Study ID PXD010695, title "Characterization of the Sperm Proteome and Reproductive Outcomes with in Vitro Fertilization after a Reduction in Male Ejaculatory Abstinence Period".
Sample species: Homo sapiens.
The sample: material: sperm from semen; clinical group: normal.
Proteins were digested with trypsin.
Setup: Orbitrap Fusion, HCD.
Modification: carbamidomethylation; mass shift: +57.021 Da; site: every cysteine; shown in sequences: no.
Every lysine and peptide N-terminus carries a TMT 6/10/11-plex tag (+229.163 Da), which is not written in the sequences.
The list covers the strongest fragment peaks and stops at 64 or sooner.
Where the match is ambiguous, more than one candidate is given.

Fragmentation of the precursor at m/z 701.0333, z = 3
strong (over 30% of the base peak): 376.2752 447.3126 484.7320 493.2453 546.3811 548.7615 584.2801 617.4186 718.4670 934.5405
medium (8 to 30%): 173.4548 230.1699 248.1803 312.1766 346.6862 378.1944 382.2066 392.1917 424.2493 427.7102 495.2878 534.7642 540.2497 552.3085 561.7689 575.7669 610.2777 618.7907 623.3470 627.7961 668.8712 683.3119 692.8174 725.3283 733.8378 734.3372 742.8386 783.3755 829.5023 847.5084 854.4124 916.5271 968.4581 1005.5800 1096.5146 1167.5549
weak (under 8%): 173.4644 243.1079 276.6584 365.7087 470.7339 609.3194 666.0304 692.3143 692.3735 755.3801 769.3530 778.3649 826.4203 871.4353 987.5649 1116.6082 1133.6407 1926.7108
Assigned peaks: [(376.2752, "y1"), (447.3126, "y2"), (546.3811, "y3"), (617.4186, "y4"), (718.4670, "y5"), (847.5084, "y6"), (934.5405, "y7"), (1005.5800, "y8"), (1133.6407, "y9"), (424.2493, "b2"), (495.2878, "b3"), (552.3085, "b4"), (276.6584, "b4²⁺"), (623.3470, "b5"), (312.1766, "b5²⁺"), (783.3755, "b6"), (392.1917, "b6²⁺"), (854.4124, "b7"), (427.7102, "b7²⁺"), (968.4581, "b8"), (484.7320, "b8²⁺"), (1096.5146, "b9"), (548.7615, "b9²⁺"), (1167.5549, "b10"), (584.2801, "b10²⁺"), (627.7961, "b11²⁺"), (692.3143, "b12²⁺"), (742.8386, "b13²⁺"), (778.3649, "b14²⁺"), (829.5023, "y6-H2O"), (916.5271, "y7-H2O"), (987.5649, "y8-H2O"), (1116.6082, "y9-NH3"), (540.2497, "b9-NH3²⁺"), (575.7669, "b10-NH3²⁺"), (618.7907, "b11-H2O²⁺"), (683.3119, "b12-H2O²⁺"), (733.8378, "b13-H2O²⁺"), (769.3530, "b14-H2O²⁺"), (755.3801, "a6"), (826.4203, "a7"), (243.1079, "internal-NQ"), (230.1699, "cleaved tag"), (692.8174, "b12²⁺+i"), (734.3372, "b13-H2O²⁺+i")]
Candidates:
1) GHAGACANQASETAVAK	99%
Elemental formula: C81[13C]8H147N25[15N]2O29S | Calculated monoisotopic mass: 2100.0788 Da | Precursor error: -0.3 ppm | Bond coverage: 15 of 16 | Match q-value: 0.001 | From protein: ATP-citrate synthase (ACLY, P53396) | Location: 759-775 | Species: Homo sapiens | Measured neutral mass: 2100.078 Da | Residues the ladder does not order: G1-H2